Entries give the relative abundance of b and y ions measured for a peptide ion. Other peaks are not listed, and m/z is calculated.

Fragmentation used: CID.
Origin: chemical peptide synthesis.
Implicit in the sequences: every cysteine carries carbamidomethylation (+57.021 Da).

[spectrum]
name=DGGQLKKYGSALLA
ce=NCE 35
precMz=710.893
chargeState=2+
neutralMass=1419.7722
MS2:
• 230.0771  7 b3
• 316.2231  2 y3
• 358.1357  24 b4
• 387.2602  5 y4
• 411.7396  2 y8^2
• 445.7402  2 b8^2
• 471.2198  25 b5
• 474.2922  5 y5
• 475.7871  2 y9^2
• 517.7669  4 b10^2
• 531.3137  3 y6
• 532.3292  2 y10^2
• 553.2855  6 b11^2
• 596.3585  18 y11^2
• 599.3148  9 b6
• 609.8275  26 b12^2
• 624.8691  5 y12^2
• 653.3799  100 y13^2
• 666.3695  52 b13^2
• 694.3770  11 y7
• 727.4097  13 b7
• 822.4720  20 y8
• 890.4730  19 b8
• 947.4945  9 b9
• 950.5670  17 y9
• 1034.5265  7 b10
• 1063.6510  8 y10
• 1105.5636  10 b11
• 1218.6477  8 b12

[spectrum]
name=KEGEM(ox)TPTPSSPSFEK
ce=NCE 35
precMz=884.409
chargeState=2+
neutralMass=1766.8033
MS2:
• 423.2238  6 y3
• 444.2089  6 b4
• 510.2558  6 y4
• 589.2904  6 y11^2
• 591.2443  3 b5
• 607.3086  48 y5
• 692.2920  18 b6
• 694.3406  18 y6
• 781.3727  6 y7
• 811.3561  12 b15^2
• 820.3615  15 y15^2
• 878.4254  15 y8
• 890.3924  6 b8
• 979.4731  6 y9
• 1074.4772  9 b10
• 1076.5259  100 y10
• 1161.5093  27 b11
• 1177.5735  27 y11
• 1324.6089  15 y12
• 1345.5940  6 b13
• 1492.6625  9 b14
• 1510.6730  15 y14
• 1621.7051  12 b15
• 1639.7156  9 y15

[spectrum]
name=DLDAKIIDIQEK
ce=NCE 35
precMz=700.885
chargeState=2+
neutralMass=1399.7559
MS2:
• 229.1183  7 b2
• 276.1554  10 y2
• 328.6843  2 b6^2
• 344.1452  25 b3
• 404.2140  10 y3
• 415.1823  18 b4
• 493.7977  9 y8^2
• 517.2980  83 y4
• 529.3162  47 y9^2
• 543.2773  9 b5
• 563.3112  1 b10^2
• 586.8297  46 y10^2
• 627.8325  4 b11^2
• 632.3250  34 y5
• 643.3718  50 y11^2
• 656.3614  38 b6
• 745.4091  72 y6
• 769.4454  25 b7
• 858.4931  100 y7
• 884.4724  74 b8
• 986.5881  30 y8
• 997.5565  21 b9
• 1057.6252  13 y9
• 1125.6150  20 b10
• 1172.6521  14 y10
• 1254.6576  25 b11

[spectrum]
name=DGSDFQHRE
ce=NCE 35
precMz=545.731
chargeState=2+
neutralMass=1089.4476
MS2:
• 173.0557  1 b2
• 260.0877  5 b3
• 304.1616  12 y2
• 358.6774  11 y5^2
• 375.1147  13 b4
• 416.1908  11 y6^2
• 441.2205  25 y3
• 459.7068  7 y7^2
• 472.2045  23 b8^2
• 488.2176  100 y8^2
• 522.1830  4 b5
• 569.2791  15 y4
• 650.2416  1 b6
• 716.3475  18 y5
• 787.3005  11 b7
• 831.3744  4 y6
• 918.4064  1 y7

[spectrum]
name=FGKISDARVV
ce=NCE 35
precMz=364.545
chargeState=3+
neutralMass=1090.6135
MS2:
• 118.0863  3 y1
• 187.1315  1 y3^2
• 205.0972  3 b2
• 217.1547  2 y2
• 222.6501  2 y4^2
• 267.1577  4 b5^2
• 280.1635  4 y5^2
• 323.6796  7 y6^2
• 324.6712  14 b6^2
• 333.1921  3 b3
• 373.2558  8 y3
• 438.2403  6 b8^2
• 444.2929  33 y4
• 446.2762  6 b4
• 472.7798  100 y9^2
• 487.7745  16 b9^2
• 533.3082  2 b5
• 559.3198  11 y5
• 646.3519  4 y6
• 648.3351  2 b6
• 759.4359  3 y7